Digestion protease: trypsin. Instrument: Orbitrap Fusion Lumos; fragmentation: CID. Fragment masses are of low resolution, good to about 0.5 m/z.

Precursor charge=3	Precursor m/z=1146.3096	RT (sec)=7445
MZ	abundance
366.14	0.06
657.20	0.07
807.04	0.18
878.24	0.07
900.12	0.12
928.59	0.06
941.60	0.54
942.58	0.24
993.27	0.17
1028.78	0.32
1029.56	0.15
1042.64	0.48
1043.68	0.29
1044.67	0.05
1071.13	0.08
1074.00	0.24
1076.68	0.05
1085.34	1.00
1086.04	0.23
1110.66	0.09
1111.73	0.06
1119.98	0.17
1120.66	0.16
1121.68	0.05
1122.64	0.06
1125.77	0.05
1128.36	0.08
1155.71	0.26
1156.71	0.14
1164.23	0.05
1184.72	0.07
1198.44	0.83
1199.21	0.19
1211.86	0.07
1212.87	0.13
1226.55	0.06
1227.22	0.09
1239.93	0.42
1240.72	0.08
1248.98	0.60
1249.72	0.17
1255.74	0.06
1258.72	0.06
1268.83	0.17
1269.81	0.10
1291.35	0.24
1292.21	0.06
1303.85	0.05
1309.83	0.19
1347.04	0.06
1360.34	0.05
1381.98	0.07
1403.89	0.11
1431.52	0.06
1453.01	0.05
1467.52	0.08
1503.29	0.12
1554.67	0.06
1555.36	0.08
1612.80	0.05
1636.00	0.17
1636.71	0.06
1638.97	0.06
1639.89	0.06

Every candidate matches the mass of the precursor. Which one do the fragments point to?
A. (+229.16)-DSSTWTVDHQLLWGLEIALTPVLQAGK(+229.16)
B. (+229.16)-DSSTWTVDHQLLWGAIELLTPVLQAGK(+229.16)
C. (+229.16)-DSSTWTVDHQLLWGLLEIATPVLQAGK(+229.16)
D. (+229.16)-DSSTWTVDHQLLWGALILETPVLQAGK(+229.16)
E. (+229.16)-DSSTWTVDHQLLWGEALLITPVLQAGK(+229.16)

Option: E; peptide: (+229.16)-DSSTWTVDHQLLWGEALLITPVLQAGK(+229.16).

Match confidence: near certain, 99%
Peak identities: 807.04 is b12^2+; 900.12 is b13^2+; 928.59 is b14^2+; 941.60 is y7; 942.58 is y7 13C; 993.27 is b15^2+; 1028.78 is b16^2+; 1042.64 is y8; 1043.68 is y8 13C; 1085.34 is b17^2+; 1155.71 is y9; 1156.71 is y9 13C; 1198.44 is b19^2+; 1239.93 is b20-H2O^2+; 1248.98 is b20^2+; 1258.72 is b9; 1268.83 is y10; 1269.81 is y10 13C; 1347.04 is b22^2+; 1381.98 is y11; 1453.01 is y12; 1467.52 is b24^2+; 1503.29 is y25^2+ or b25^2+; 1612.80 is b12; 1638.97 is y14; 1639.89 is y14 13C